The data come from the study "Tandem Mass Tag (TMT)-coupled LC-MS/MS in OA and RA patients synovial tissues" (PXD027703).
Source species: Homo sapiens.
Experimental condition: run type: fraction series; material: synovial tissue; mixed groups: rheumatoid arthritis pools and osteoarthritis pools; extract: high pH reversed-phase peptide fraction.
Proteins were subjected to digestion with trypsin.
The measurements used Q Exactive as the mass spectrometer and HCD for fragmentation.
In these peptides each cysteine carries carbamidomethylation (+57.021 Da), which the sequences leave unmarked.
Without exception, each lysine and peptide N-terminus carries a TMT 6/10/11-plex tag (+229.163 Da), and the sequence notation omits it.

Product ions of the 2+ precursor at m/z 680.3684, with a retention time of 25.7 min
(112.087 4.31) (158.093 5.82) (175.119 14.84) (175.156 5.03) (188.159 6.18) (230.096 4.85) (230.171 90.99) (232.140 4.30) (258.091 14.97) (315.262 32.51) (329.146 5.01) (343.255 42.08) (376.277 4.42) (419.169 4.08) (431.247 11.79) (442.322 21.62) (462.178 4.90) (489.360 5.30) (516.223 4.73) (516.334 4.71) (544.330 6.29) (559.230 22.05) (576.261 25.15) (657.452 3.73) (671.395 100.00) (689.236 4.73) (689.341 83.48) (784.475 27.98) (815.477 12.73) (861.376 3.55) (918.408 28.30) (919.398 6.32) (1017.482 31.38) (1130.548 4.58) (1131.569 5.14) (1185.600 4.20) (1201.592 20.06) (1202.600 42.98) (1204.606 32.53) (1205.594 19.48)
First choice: LVGGDIPCSGR
Estimated confidence: 99%
PTMs: only the fixed ones
Calculated monoisotopic mass: 1358.7179 Da
Precursor mass error: +3.2 ppm
Intensity explained: 74%
Bonds covered: 7 of 10
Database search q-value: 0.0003
Protein's organism: Homo sapiens
Observed mass: 1358.722 Da
Order not fixed by the main ion series: G4-D5, P7-S9
Interpreted peaks:
112.087 immonium R-NH3
158.093 y1-NH3
175.119 y1
230.096 int. PC-CO
230.171 cleaved tag
232.140 y2
258.091 int. PC
315.262 a1
329.146 int. VGGD
343.255 b1
442.322 b2
462.178 y4-NH3
559.230 y5-NH3
576.261 y5
671.395 b5
689.341 y6
784.475 b6
861.376 y8
918.408 y9
1017.482 y10
1185.600 b10